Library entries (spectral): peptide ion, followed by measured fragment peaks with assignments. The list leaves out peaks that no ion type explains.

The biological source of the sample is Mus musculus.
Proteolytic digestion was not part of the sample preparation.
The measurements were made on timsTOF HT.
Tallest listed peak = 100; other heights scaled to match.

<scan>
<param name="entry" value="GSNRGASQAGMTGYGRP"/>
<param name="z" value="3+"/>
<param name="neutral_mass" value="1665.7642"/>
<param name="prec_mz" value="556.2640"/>
<masses>909.429 886.423 869.388 838.394 829.395 820.364 758.351 730.364 650.327 630.303 612.283 549.277 543.264 492.260 472.222 455.209 415.207 382.667 382.177 379.677 370.673 329.191 316.659</masses>
<heights>10 21 8 25 12 12 8 9 100 30 14 80 28 17 31 10 9 15 8 9 8 23 8</heights>
<ion>"y9" "b10" "b10-NH3" "y8" "b9" "y8-H2O" "b8" "a8" "y6" "b7" "b7-H2O" "y5" "b6" "y4" "b5" "y9²⁺" "b4" "y7-NH3²⁺" "y7-H2O²⁺" "b8²⁺" "b8-H2O²⁺" "y3" "y6-H2O²⁺"</ion>
</scan>
Confidence in the match: 99%

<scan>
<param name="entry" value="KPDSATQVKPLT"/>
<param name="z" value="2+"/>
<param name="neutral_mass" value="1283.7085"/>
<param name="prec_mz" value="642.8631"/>
<masses>1059.548 955.511 827.415 809.411 728.358 710.352 633.859 583.326 582.281 526.787 478.249 458.297 339.237 330.198</masses>
<heights>35 45 75 35 75 38 99 100 27 74 25 97 28 95</heights>
<ion>"y10" "b9" "b8" "b8-H2O" "b7" "b7-H2O" "prec-H2O²⁺" "b11²⁺" "b6-H2O" "b10²⁺" "b9²⁺" "y4" "KPL internal" "y3"</ion>
</scan>
Confidence in the match: 99%

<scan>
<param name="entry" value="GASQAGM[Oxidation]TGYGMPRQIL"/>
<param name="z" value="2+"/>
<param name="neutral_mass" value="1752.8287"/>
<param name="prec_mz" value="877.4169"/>
<masses>1135.601 1128.456 1110.425 1034.554 977.521 868.425 845.424 814.456 812.386 811.890 777.325 757.441 661.816 626.400 601.242 415.193</masses>
<heights>9 10 11 10 6 8 28 28 15 12 8 13 11 100 7 21</heights>
<ion>"y10" "b12" "b12-H2O" "y9" "y8" "prec-H2O²⁺" "prec-CH4SO²⁺" "y7" "b16²⁺ M+1" "b16²⁺" "b9" "y6" "y12-NH3²⁺" "y5" "b7-H2O" "b5"</ion>
</scan>
Confidence in the match: 90%

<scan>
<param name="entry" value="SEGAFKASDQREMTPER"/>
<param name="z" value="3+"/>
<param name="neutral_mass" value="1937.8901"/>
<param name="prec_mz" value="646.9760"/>
<masses>893.397 882.906 861.916 797.888 724.350 715.344 660.305 653.807 651.296 640.964 633.307 624.787 581.268 575.282 574.948 555.940 523.757 492.210 464.213 405.180 404.230 345.134 328.154 274.100</masses>
<heights>10 6 11 12 7 3 5 4 4 4 4 5 3 38 32 3 100 5 3 3 4 4 3 14</heights>
<ion>"b9" "b16²⁺" "y15²⁺" "y13²⁺" "y12²⁺" "y12-H2O²⁺" "y11²⁺" "b12²⁺" "y11-H2O²⁺" "prec-H2O³⁺" "y5" "y10²⁺" "y9²⁺" "y15³⁺ M+1" "y15³⁺" "y14³⁺" "y8²⁺" "b5" "a5" "EGAF internal" "GAFK internal" "b4" "TPE internal" "b3"</ion>
</scan>
Confidence in the match: 99%

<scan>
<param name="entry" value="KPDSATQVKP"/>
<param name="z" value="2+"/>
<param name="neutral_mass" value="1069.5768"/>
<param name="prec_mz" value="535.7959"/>
<masses>955.522 942.492 845.442 827.427 810.407 809.418 799.433 730.415 728.356 711.331 700.361 600.299 600.261 582.291 527.285 526.791 499.253 478.270 472.203 471.755 469.747 469.259 463.236 462.742 414.216 400.218 364.678 355.678 341.180 291.644 244.163 226.156</masses>
<heights>11 19 7 100 21 10 13 3 51 6 2 10 5 10 20 8 10 8 6 5 2 2 3 2 4 3 3 6 4 2 5 3</heights>
<ion>"b9" "y9" "y8" "b8" "b8-NH3" "b8-H2O" "a8" "y7" "b7" "b7-NH3" "a7" "b6" "PDSATQ internal" "b6-H2O" "prec-NH3²⁺" "prec-H2O²⁺" "b5" "b9²⁺" "PDSAT internal" "y9²⁺" "b9-NH3²⁺" "b9-H2O²⁺" "y9-NH3²⁺" "y9-H2O²⁺" "b8²⁺" "ATQV internal" "b7²⁺" "b7-H2O²⁺" "b3" "b6-H2O²⁺" "y2" "b2"</ion>
</scan>
Confidence in the match: 99%